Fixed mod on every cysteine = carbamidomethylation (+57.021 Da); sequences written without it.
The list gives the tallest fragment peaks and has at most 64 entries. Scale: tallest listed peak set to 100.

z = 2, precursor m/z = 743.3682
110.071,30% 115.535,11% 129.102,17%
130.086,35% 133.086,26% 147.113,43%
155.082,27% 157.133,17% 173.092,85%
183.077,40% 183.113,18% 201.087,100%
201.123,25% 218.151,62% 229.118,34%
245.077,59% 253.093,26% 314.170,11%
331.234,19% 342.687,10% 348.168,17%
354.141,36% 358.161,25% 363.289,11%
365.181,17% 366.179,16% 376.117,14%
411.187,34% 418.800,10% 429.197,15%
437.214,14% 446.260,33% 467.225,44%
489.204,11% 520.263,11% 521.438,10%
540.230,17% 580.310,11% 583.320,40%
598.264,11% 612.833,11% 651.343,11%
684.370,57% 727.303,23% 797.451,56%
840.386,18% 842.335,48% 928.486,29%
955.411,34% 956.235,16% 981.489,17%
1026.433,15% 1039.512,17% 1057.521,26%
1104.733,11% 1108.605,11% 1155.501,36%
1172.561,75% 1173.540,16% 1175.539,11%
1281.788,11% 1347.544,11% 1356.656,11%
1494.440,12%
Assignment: EALDEMLTHDIAK, confident
Modified residues: none; Formula: C63H104N16O23S; Mass error: +2.5 ppm; Share of listed intensity explained: 69%; Cleavages seen: 11 of 12; Protein: EH domain-containing protein 2 (EHD2, Q9NZN4); Position in protein: 380-392; Measured neutral mass: 1484.722 Da; Residues whose order the peaks leave open: E1-A2
Peak labels:
110.071,30%[immonium H] 115.535,11%[?] 129.102,17%[y1-H2O+]
130.086,35%[y1-NH3+] 133.086,26%[?] 147.113,43%[y1+]
155.082,27%[?] 157.133,17%[?] 173.092,85%[a2+]
183.077,40%[b2-H2O+] 183.113,18%[?] 201.087,100%[b2+]
201.123,25%[y2-NH3+] 218.151,62%[y2+] 229.118,34%[internal LD]
245.077,59%[internal DE] 253.093,26%[internal HD] 314.170,11%[b3+]
331.234,19%[y3+] 342.687,10%[y6++] 348.168,17%[?]
354.141,36%[internal THD] 358.161,25%[internal LDE] 363.289,11%[?]
365.181,17%[?] 366.179,16%[internal HDI] 376.117,14%[internal DEM]
411.187,34%[b4-H2O+] 418.800,10%[?] 429.197,15%[b4+]
437.214,14%[internal HDIA] 446.260,33%[y4+] 467.225,44%[internal LTHD]
489.204,11%[internal LDEM] 520.263,11%[y9-H2O++] 521.438,10%[?]
540.230,17%[b5-H2O+] 580.310,11%[?] 583.320,40%[y5+]
598.264,11%[?] 612.833,11%[?] 651.343,11%[?]
684.370,57%[y6+] 727.303,23%[?] 797.451,56%[y7+]
840.386,18%[?] 842.335,48%[?] 928.486,29%[y8+]
955.411,34%[?] 956.235,16%[?] 981.489,17%[?]
1026.433,15%[?] 1039.512,17%[?] 1057.521,26%[?]
1104.733,11%[?] 1108.605,11%[?] 1155.501,36%[b10+]
1172.561,75%[y10+] 1173.540,16%[?] 1175.539,11%[?]
1281.788,11%[?] 1347.544,11%[?] 1356.656,11%[?]
1494.440,12%[?]

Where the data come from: Sample origin: Homo sapiens. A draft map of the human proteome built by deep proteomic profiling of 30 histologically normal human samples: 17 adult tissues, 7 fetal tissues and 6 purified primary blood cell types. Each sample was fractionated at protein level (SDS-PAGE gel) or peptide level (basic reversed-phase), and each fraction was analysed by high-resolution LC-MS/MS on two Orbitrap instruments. Experimental condition: clinical group: histologically normal; time: adult; material: urinary bladder; extract: basic reversed-phase peptide fractionation; method: basic reversed-phase fractionation, LTQ Orbitrap Elite; fraction: 22. Fragmented by HCD.